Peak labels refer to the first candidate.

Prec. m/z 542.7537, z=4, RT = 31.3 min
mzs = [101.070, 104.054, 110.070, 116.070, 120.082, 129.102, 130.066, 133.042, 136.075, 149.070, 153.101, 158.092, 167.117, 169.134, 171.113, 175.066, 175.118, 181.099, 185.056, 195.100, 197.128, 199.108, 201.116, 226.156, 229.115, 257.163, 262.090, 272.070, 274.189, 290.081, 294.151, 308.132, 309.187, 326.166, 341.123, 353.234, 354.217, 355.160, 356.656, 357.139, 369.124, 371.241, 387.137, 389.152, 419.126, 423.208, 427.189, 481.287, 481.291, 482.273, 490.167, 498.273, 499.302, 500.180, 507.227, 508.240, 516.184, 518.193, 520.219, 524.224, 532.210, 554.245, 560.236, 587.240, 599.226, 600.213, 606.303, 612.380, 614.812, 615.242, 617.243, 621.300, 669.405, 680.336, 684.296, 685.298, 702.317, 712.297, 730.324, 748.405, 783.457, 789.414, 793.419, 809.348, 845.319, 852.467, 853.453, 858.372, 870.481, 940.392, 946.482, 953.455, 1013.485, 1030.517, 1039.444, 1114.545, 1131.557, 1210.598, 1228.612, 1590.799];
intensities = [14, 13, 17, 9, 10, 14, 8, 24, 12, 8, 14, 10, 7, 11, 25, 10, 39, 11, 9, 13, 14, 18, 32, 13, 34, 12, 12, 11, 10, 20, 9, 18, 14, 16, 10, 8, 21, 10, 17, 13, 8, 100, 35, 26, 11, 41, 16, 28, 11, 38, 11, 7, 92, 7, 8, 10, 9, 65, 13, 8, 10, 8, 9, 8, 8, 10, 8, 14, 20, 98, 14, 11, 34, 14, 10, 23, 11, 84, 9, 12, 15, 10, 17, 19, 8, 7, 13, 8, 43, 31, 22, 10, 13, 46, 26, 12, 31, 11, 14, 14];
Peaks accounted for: 175.118: y1 +R; 274.189: y2 +V; 371.241: y3 +P; 499.302: y4 +Q; 612.380: y5 +L; 669.405: y6 +G; 783.457: y7 +N; 870.481: y8 +S; 1030.517: y9 +C(cam); 1131.557: y10 +T; 1228.612: y11 +P; 614.812: y11 2+; 680.336: y12 2+ +M; 229.115: b2 +VE; 389.152: b3 +C(cam); 518.193: b4 +E; 615.242: b5 +P; 712.297: b6 +P; 809.348: b7 +P; 940.392: b8 +M; 158.092: y1-NH3; 257.163: y2-NH3; 354.217: y3-NH3; 481.287: y4-H2O; 482.273: y4-NH3; 852.467: y8-H2O; 853.453: y8-NH3; 1013.485: y9-NH3; 1114.545: y10-NH3; 1210.598: y11-H2O; 606.303: y11-NH3 2+; 500.180: b4-H2O; 169.134: PV-CO internal; 171.113: GL internal; 181.099: PT-H2O internal; 197.128: PV internal; 199.108: PT internal; 272.070: EC(cam)-H2O internal; 290.081: EC(cam) internal; 369.124: C(cam)EP-H2O internal; 387.137: C(cam)EP internal; 419.126: EC(cam)E internal; 423.208: PPPM internal; 101.070: imm. Q; 104.054: imm. M; 133.042: imm. C(cam)
Top hit: VEC(cam)EPPPMPTC(cam)SNGLQPVR, probability 0.99
Modifications: carbamidomethylation on C3 and carbamidomethylation on C11
Elemental formula: C90H146N26O30S3
Intensity explained: 66%
Order taken from the database: V1-E2

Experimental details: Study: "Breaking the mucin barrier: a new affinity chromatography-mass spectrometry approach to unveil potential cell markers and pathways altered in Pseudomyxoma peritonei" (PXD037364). Organisms in this study: Homo sapiens and Trypanosoma cruzi cruzi. Cleavage enzyme: trypsin. Instrument used: TripleTOF 6600.